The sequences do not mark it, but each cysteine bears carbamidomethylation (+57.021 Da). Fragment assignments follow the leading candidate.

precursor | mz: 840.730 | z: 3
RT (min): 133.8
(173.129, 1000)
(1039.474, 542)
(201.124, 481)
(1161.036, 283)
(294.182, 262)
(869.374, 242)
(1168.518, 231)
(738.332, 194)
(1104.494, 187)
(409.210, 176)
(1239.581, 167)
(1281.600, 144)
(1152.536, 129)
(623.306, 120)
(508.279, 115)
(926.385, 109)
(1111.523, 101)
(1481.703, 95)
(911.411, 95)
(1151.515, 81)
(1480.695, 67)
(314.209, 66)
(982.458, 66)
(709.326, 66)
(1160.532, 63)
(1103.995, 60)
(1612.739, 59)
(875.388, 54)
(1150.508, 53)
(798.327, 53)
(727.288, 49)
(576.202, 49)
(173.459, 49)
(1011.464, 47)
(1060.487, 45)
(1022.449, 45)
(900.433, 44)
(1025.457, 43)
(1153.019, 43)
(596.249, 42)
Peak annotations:
294.18 y2 +FK
409.21 y3 +D
508.28 y4 +V
623.31 y5 +D
738.33 y6 +D
869.37 y7 +M
982.46 y8 +L
1039.47 y9 +G
1168.52 y10 +E
1281.60 y11 +I
1480.70 y13 +AQ
1060.49 y19²⁺
1104.00 y20²⁺ +S
1160.53 y21²⁺ +L
201.12 b2 +TV
314.21 b3 +L
1111.52 b11
1239.58 b12 +Q
1481.70 b14 +IE
1022.45 y9-NH3
1150.51 y10-H2O
173.13 a2
Assignment: TVLSANADHMAQIEGLMDDVDFK, probability 99%
Mods: none | Elemental formula: C107H170N28O38S2 | Calculated monoisotopic mass: 2519.1672 Da | Backbone bonds with an ion: 15 of 22 | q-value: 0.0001 | Organism: Homo sapiens | Observed mass: 2519.168 Da

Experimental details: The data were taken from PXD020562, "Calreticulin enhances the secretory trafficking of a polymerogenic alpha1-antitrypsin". Organism(s): Homo sapiens. The sample: strain: Huh7.5; material: hepatoma cells; treatment: transfected with eYFP-ATZ; extract: GFP-Trap pull-down of eYFP-ATZ. Protease for the digest: trypsin. Spectra were acquired by HCD fragmentation.